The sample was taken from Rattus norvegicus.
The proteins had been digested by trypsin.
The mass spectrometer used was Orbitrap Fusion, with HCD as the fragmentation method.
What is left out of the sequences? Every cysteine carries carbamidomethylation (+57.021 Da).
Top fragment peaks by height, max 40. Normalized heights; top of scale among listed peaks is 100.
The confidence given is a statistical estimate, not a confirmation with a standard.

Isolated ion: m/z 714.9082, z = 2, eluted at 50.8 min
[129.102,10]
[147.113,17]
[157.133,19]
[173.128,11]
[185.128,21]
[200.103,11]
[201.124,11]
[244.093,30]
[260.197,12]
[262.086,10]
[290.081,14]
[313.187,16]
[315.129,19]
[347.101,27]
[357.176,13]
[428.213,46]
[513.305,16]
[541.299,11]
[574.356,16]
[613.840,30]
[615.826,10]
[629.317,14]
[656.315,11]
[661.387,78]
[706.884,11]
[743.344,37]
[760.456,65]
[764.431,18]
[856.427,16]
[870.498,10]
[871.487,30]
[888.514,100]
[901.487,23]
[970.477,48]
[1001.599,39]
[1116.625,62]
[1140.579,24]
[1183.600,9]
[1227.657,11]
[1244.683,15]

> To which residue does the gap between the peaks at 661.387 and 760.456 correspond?
Taking the difference yields 99.069, in agreement with valine (V), residue mass 99.068.

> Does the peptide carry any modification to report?
None to report.

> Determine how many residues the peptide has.
It contains 14 residues.

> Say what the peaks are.
y1 +K 147.113; y2 +L 260.197; y6 574.356; y7 +S 661.387; y8 +V 760.456; y9 +Q 888.514; y10 +I 1001.599; y11 +D 1116.625; y12 +Q 1244.683; b2 +LA 185.128; b3 +Q 313.187; b4 +D 428.213; b5 +I 541.299; y1-18 129.102; y9-18 870.498; y9-17 871.487; y12-17 1227.657; y12-18^2 613.840; a2 157.133; a5 513.305; int(AQ) 200.103; int(QD) 244.093; int(AQD) 315.129; int(QDI) 357.176

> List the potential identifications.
{"LAQDIQVSSGGILK": "99%"}
Likely also present: CEGINISGNFYR, 2+, precursor 715.33. Ions: b2 290.081; b3 347.101; y5 656.315; y6 743.344; y7 856.427; y8 970.477; y10 1140.579